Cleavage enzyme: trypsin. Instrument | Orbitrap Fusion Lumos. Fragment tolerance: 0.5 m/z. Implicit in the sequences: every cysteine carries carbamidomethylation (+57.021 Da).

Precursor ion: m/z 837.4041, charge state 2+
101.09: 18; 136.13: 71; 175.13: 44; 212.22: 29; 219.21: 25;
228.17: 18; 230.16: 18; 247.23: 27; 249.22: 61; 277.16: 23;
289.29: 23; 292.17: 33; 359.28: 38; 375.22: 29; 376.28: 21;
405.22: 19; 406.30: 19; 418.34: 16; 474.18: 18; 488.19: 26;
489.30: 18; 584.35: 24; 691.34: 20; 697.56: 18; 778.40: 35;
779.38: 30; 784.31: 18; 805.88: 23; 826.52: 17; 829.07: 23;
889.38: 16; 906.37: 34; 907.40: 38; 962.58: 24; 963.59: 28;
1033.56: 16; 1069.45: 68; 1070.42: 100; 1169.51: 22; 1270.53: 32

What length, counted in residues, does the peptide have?
A total of 13 residues.

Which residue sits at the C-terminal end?
Arginine, written R.

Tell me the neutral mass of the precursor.
1672.794 Da, i.e. (m/z − 1.00728) × 2.

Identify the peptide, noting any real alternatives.
IYQTVYQSCLENR
Probability: 0.99

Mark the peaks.
y1	175.13
y2	289.29
y3	418.34
y5	691.34
y6	778.40
y7	906.37
y8	1069.45
b2	277.16
b3	405.22
y7-NH3	889.38
b4-H2O	488.19
a2	249.22
immonium Y	136.13

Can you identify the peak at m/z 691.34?
m/z 691.34 is y5: the last 5 residues (CLENR), charge 1+.

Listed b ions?
b2 and b3.